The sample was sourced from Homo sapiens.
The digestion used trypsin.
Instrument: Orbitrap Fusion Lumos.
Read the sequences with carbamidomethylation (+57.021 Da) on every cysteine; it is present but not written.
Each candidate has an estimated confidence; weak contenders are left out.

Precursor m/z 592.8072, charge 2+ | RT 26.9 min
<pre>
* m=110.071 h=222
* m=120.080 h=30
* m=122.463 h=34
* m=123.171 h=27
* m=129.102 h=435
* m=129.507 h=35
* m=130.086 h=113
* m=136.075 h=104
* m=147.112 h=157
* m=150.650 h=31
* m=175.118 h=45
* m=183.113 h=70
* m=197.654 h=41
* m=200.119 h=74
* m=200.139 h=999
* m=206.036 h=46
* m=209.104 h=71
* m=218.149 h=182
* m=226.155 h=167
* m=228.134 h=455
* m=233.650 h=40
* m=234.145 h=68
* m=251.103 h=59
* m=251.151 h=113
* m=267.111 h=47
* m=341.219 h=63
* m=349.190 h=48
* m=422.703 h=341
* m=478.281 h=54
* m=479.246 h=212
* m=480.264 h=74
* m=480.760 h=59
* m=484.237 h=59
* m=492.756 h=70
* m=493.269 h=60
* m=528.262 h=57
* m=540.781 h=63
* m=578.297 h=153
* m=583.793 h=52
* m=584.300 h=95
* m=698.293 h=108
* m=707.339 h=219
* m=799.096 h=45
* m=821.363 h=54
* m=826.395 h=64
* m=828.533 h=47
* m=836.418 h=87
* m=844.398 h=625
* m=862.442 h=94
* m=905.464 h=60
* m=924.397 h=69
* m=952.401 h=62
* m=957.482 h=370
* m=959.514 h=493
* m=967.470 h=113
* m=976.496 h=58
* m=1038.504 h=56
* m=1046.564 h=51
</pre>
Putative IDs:
#1 NIIHETQMAK - 99%
Modifications: none
Calculated monoisotopic mass: 1183.6019 Da
Cleavages seen: 7 of 9
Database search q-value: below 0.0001
Source protein: Tetratricopeptide repeat protein 17 (TTC17, Q96AE7)
Location: 393-402
Organism: Homo sapiens
Residues the ladder does not order: N1-I2, T6-Q7
Fragment matches: 200.139 [a2], 844.398 [y7], 228.134 [b2], 129.102 [y1-18], 957.482 [y8], 422.703 [y7^2], 110.071 [imm(H)], 707.339 [y6], 479.246 [y8^2], 218.149 [y2], 147.112 [y1], 578.297 [y5], 130.086 [y1-17], 251.151 [internal IH], 967.470 [b8], 584.300 [precursor-17^2], 836.418 [b7], 826.395 [y7-18], 341.219 [b3], 484.237 [b8^2], 1038.504 [b9], 478.281 [b4], 349.190 [y3], 267.111 [internal HE]